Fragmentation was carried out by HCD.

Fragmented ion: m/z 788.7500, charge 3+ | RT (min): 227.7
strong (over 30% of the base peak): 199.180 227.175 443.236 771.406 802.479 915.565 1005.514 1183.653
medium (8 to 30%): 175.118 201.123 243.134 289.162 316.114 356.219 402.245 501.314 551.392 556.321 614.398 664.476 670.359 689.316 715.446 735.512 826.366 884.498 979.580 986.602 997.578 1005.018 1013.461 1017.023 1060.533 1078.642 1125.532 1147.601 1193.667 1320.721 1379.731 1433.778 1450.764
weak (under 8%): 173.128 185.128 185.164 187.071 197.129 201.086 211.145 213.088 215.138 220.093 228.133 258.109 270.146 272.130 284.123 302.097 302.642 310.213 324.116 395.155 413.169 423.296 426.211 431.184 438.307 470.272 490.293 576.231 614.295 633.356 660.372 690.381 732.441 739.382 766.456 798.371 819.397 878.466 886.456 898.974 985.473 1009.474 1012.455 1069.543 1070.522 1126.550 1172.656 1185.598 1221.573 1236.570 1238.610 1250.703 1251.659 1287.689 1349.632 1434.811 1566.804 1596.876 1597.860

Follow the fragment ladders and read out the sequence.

For precursor m/z 788.7500 and charge 3+: neutral mass 2363.228 Da.

From the C-terminus, the y series, with water plus one proton (19.018) as its origin:
y1 175.118: +156.100 = R
y2 289.162: +114.044 = N
y4 443.236: +154.074 = possibly G + P
y5 556.321: +113.085 = L/I
y6 670.359: +114.038 = N
y7 771.406: +101.047 = T
y8 884.498: +113.092 = L/I
y9 997.578: +113.080 = L/I
y10 1183.653: +186.075 = W
y11 1320.721: +137.068 = H
y13 1596.876: +276.155 = possibly L/I + Y
Subtracting the last y ion from MH+: 767.36 = an unassigned stretch

The b series is read from the N-terminus and starts from a proton (1.007):
b2 227.175: +226.168 = a gap consistent with L/I + L/I
b3 356.219: +129.044 = E

From b 356.219, y 1596.876 and the neutral mass: 412.15 = an unassigned stretch

From these steps alone: <226.168>E<412.15><276.155>HWLLTNL<154.074>NR. Leu and Ile weigh the same, so both are written L.

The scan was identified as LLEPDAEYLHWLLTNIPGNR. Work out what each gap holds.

Gap 226.168 -> LL (226.168)
Gap 412.15 -> PDAE (412.159)
Gap 276.155 -> YL (276.147)
Gap 154.074 -> PG (154.074)
Whole peptide: calculated 2363.227 Da, measured 2363.228.

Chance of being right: 99%
Annotation: 175.118 = y1, 289.162 = y2, 443.236 = y4, 556.321 = y5, 670.359 = y6, 771.406 = y7, 884.498 = y8, 997.578 = y9, 1183.653 = y10, 1320.721 = y11, 1433.778 = y12, 1596.876 = y13, 898.974 = y15²⁺, 1005.018 = y17²⁺, 1069.543 = y18²⁺, 227.175 = b2, 356.219 = b3, 272.130 = y2-NH3, 426.211 = y4-NH3, 270.146 = y5-NH3²⁺, 979.580 = y9-H2O, 490.293 = y9-H2O²⁺, 1060.533 = y18-H2O²⁺, 1349.632 = b11-H2O, 199.180 = a2, 187.071 = DA internal, 197.129 = LT-H2O internal, 201.086 = AE internal, 211.145 = IP internal, 213.088 = PD internal, 215.138 = LT internal, 228.133 = NI internal, 243.134 = LE internal, 284.123 = PDA internal, 316.114 = DAE internal, 413.169 = EPDA internal, 576.231 = PDAEY internal, 689.316 = PDAEYL internal, 1005.514 = y17²⁺ isotope